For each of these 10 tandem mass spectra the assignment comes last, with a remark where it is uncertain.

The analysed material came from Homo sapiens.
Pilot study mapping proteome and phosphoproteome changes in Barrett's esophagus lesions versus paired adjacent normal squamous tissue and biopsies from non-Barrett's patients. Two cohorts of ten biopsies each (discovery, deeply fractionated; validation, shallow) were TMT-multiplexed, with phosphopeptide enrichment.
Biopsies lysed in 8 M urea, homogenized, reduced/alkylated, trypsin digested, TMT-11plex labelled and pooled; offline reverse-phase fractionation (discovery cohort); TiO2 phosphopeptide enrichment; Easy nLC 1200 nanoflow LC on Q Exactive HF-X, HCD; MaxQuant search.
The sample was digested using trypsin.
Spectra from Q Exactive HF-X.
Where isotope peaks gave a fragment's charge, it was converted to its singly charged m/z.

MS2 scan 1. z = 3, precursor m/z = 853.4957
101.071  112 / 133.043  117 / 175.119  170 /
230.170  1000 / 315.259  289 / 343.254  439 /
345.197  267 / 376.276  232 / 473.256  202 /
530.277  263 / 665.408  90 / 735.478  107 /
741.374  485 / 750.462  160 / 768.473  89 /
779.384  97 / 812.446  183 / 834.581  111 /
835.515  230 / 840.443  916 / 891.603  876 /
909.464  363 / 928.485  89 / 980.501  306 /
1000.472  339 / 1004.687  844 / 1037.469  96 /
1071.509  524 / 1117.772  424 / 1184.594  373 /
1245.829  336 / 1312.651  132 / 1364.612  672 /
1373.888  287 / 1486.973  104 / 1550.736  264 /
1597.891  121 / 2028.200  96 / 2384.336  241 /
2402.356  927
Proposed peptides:
- (tmt)-DQGPNVC(cam)ALQQILGTK(tmt)K(tmt) at M+1 (99%)
Cleavages seen: 14 of 16
Fragment matches: 101.071 = Imm-Q, 133.043 = Imm-C(cam), 230.170 = intact tag, 345.197 = b1, 376.276 = y1, 473.256 = b2, 530.277 = b3, 735.478 = y9-NH3++, 741.374 = b5, 812.446 = a6, 834.581 = y3, 840.443 = b6, 891.603 = y4, 1000.472 = b7, 1004.687 = y5, 1071.509 = b8, 1117.772 = y6, 1184.594 = b9, 1245.829 = y7, 1312.651 = b10, 1373.888 = y8, 1486.973 = y9, 2028.200 = y14

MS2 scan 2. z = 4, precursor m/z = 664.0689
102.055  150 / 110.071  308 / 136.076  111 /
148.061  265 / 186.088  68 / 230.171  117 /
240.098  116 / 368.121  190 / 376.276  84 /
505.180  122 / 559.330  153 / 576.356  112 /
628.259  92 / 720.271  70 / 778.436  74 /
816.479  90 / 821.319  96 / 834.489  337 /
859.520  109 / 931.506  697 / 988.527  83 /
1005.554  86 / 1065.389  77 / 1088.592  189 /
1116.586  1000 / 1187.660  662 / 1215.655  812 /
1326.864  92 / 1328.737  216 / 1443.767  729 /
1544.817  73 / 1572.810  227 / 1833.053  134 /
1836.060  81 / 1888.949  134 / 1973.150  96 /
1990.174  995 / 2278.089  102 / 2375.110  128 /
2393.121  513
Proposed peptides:
- (tmt)-TVETRDGQVIN(deam)ETSQHHDDLE (98%)
Error: -0.0 ppm | Cleavages seen: 14 of 20
Fragment matches: 102.055 = Imm-E, 110.071 = Imm-H, 148.061 = y1, 186.088 = int. GQ, 230.171 = intact tag, 368.121 = int. HDD, 505.180 = int. HHDD, 559.330 = b3, 628.259 = y5, 816.479 = b5, 931.506 = b6, 988.527 = b7, 1088.592 = a8, 1116.586 = b8, 1187.660 = a9, 1215.655 = b9, 1328.737 = b10, 1443.767 = b11, 1544.817 = a12, 1572.810 = b12, 1888.949 = b15, 2278.089 = b18, 2375.110 = b19-H2O, 2393.121 = b19

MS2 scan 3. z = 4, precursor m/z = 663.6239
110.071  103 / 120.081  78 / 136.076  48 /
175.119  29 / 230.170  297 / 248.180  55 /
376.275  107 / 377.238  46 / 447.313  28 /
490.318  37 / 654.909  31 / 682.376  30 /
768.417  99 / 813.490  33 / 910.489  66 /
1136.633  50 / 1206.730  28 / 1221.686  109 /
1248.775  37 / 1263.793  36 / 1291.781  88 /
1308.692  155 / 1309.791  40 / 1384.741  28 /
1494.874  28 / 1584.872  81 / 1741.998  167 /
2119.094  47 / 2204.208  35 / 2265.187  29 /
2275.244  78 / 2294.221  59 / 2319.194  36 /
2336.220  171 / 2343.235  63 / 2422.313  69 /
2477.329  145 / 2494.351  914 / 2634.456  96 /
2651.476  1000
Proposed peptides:
- (tmt)-FASFIDK(tmt)VQFLEQQNK(tmt) plus a sodium ion in place of a proton (+21.982 Da), site not determined (40%)
- something unlisted (60%)
Fragment matches: 120.081 = Imm-F, 230.170 = intact tag, 376.275 = y1, 377.238 = b1, 490.318 = y2, 682.376 = b4, 910.489 = b6, 1384.741 = y9, 1494.874 = b9, 1741.998 = y10, 2204.208 = y14, 2275.244 = y15, 2651.476 = p

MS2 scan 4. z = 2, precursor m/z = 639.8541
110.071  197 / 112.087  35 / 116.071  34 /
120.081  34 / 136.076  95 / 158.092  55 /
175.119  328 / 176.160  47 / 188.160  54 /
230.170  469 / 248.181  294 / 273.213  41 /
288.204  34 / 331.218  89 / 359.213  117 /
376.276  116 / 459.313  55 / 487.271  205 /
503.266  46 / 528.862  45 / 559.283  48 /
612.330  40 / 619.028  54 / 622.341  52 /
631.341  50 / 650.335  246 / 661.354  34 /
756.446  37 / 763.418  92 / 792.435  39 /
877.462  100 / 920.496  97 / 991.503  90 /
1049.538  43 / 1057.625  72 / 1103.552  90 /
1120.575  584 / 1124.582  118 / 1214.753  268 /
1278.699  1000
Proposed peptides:
- (tmt)-EQYINNLR (99%)
Error: +0.4 ppm | Cleavages seen: 7 of 7
Fragment matches: 112.087 = Imm-R-NH3, 136.076 = Imm-Y, 158.092 = y1-NH3, 175.119 = y1, 230.170 = intact tag, 288.204 = y2, 331.218 = a1, 359.213 = b1, 487.271 = b2, 622.341 = a3, 631.341 = p-NH3++, 650.335 = b3, 763.418 = b4, 792.435 = y6, 877.462 = b5, 920.496 = y7, 991.503 = b6, 1278.699 = p

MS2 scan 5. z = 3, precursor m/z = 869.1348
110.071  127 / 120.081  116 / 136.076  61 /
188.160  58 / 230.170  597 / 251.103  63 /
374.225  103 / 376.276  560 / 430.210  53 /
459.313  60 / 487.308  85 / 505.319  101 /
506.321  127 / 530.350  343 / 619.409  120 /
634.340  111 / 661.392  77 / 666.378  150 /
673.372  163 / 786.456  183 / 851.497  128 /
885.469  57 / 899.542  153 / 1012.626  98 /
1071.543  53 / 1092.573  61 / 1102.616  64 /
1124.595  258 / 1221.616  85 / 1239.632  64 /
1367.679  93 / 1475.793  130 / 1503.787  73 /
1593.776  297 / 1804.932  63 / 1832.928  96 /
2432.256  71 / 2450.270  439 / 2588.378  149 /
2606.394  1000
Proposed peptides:
- (tmt)-SGLGELILPENEPGSSIMPGK(tmt) plus a sodium ion in place of a proton (+21.982 Da), site not determined (90%)
Fragment matches: 230.170 = intact tag, 374.225 = b2, 376.276 = y1, 459.313 = a3, 487.308 = b3, 530.350 = y3, 661.392 = y4, 673.372 = b5, 786.456 = b6, 899.542 = b7, 1012.626 = b8, 1102.616 = y9, 1475.793 = a12, 1503.787 = b12, 1593.776 = y13

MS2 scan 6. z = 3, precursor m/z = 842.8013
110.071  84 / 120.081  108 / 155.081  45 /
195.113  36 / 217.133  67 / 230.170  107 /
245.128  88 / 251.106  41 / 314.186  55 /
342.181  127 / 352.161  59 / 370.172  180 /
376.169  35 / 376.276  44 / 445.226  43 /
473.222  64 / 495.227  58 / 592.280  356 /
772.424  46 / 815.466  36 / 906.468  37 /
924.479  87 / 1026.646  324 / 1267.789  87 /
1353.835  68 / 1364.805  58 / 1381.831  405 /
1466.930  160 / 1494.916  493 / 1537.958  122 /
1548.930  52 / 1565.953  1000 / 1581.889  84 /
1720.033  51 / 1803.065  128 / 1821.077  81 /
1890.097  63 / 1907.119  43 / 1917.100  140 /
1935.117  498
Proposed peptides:
- (tmt)-RK(tmt)PADLQNLAPGTNPPFMT (99%)
Error: -0.4 ppm | Cleavages seen: 10 of 18
Fragment matches: 120.081 = Imm-F, 155.081 = int. PG, 195.113 = int. PP, 217.133 = int. PF-CO, 230.170 = intact tag, 245.128 = int. PF, 251.106 = y2, 342.181 = int. PPF, 370.172 = int. PGTN, 376.169 = int. PFM, 473.222 = int. PPFM, 495.227 = y4, 592.280 = y5, 1026.646 = b5, 1267.789 = b7, 1353.835 = a8, 1364.805 = b8-NH3, 1381.831 = b8, 1466.930 = a9, 1494.916 = b9, 1537.958 = a10, 1548.930 = b10-NH3, 1565.953 = b10, 1720.033 = b12, 1803.065 = b13-H2O, 1821.077 = b13, 1907.119 = a14, 1917.100 = b14-H2O, 1935.117 = b14

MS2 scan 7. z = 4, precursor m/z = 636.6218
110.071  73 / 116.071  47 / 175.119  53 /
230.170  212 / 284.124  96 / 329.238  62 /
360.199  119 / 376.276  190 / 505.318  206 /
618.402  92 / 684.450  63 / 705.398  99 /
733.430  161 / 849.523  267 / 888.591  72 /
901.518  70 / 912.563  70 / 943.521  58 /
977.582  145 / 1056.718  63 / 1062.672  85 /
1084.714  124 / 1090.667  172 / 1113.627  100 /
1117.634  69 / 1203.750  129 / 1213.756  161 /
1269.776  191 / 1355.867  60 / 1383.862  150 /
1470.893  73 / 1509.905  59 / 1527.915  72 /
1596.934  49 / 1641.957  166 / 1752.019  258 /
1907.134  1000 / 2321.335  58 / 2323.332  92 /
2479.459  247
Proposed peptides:
- (tmt)-LK(tmt)TSPVEGLSGNPADLEK(tmt) at M+1 (98%)
Cleavages seen: 11 of 17
Fragment matches: 230.170 = intact tag, 284.124 = int. PAD, 376.276 = y1, 505.318 = y2, 618.402 = y3, 733.430 = y4, 888.591 = b4, 901.518 = y6, 1056.718 = a6, 1084.714 = b6, 1213.756 = b7, 1355.867 = a9, 1383.862 = b9, 1470.893 = b10, 1509.905 = b11-H2O, 1527.915 = b11, 1641.957 = b12

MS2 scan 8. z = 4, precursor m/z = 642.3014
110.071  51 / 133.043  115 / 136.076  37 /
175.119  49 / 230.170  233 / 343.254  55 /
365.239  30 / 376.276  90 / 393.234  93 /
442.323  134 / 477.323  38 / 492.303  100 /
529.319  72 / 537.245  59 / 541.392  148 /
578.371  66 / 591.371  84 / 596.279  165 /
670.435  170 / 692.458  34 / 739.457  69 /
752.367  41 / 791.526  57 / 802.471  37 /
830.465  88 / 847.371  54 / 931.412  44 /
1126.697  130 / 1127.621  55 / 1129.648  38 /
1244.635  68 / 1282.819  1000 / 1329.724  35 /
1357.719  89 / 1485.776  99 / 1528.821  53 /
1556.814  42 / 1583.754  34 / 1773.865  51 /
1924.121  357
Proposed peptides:
- (tmt)-S(ph)GGGGGGGFGRVSLAGAC(cam)GVGGYGSR (45%)
- (tmt)-SGGGGGGGFGRVS(ph)LAGAC(cam)GVGGYGSR (35%)
- something unlisted (20%)
Fragment matches for the first candidate: 133.043 = Imm-C(cam), 136.076 = Imm-Y, 175.119 = y1, 230.170 = intact tag, 596.279 = y6, 752.367 = y8, 1244.635 = b13-H3PO4, 1357.719 = b14-H3PO4, 1485.776 = b16-H3PO4, 1556.814 = b17-H3PO4, 1583.754 = b16, 1773.865 = b19-H3PO4

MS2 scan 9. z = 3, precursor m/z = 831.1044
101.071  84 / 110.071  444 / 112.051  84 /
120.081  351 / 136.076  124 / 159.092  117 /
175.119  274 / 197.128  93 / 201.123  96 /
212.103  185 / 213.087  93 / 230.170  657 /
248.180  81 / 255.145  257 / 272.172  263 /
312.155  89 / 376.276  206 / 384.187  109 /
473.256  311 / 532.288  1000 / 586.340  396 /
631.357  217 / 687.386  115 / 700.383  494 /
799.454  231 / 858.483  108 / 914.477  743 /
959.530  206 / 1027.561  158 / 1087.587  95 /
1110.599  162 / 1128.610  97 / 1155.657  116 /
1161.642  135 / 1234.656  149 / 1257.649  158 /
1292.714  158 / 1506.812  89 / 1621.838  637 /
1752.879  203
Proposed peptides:
- (tmt)-DGALNVDLTEFQTNLVPYPR (99%)
Error: -1.8 ppm | Cleavages seen: 15 of 19
Fragment matches: 101.071 = Imm-Q, 120.081 = Imm-F, 136.076 = Imm-Y, 175.119 = y1, 197.128 = int. VP, 230.170 = intact tag, 255.145 = y2-NH3, 272.172 = y2, 473.256 = b3, 532.288 = y4, 586.340 = b4, 631.357 = y5, 700.383 = b5, 799.454 = b6, 858.483 = y7, 914.477 = b7, 959.530 = y8, 1027.561 = b8, 1087.587 = y9, 1110.599 = b9-H2O, 1128.610 = b9, 1234.656 = y10, 1257.649 = b10

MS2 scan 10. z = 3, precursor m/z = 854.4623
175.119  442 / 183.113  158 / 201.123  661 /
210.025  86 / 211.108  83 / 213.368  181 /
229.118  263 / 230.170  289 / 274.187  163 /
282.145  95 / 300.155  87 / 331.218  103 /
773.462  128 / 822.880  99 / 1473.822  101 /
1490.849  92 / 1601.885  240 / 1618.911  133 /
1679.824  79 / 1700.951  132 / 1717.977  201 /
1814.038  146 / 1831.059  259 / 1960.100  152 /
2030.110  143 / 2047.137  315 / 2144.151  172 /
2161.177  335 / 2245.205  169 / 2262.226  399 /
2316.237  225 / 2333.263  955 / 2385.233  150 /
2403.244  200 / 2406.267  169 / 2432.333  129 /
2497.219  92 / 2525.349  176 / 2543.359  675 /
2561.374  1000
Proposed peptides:
- EVATNSELVQSGK(tmt)SEISELRR (99%)
Error: -0.3 ppm | Cleavages seen: 13 of 20
Fragment matches: 175.119 = y1, 201.123 = a2, 211.108 = b2-H2O, 229.118 = b2, 230.170 = intact tag, 282.145 = b3-H2O, 300.155 = b3, 331.218 = y2, 773.462 = y6, 1473.822 = y11-NH3, 1490.849 = y11, 1601.885 = y12-NH3, 1618.911 = y12, 1700.951 = y13-NH3, 1717.977 = y13, 1814.038 = y14-NH3, 1831.059 = y14, 1960.100 = y15, 2030.110 = y16-NH3, 2047.137 = y16, 2144.151 = y17-NH3, 2161.177 = y17, 2245.205 = y18-NH3, 2262.226 = y18, 2316.237 = y19-NH3, 2333.263 = y19, 2432.333 = y20, 2561.374 = p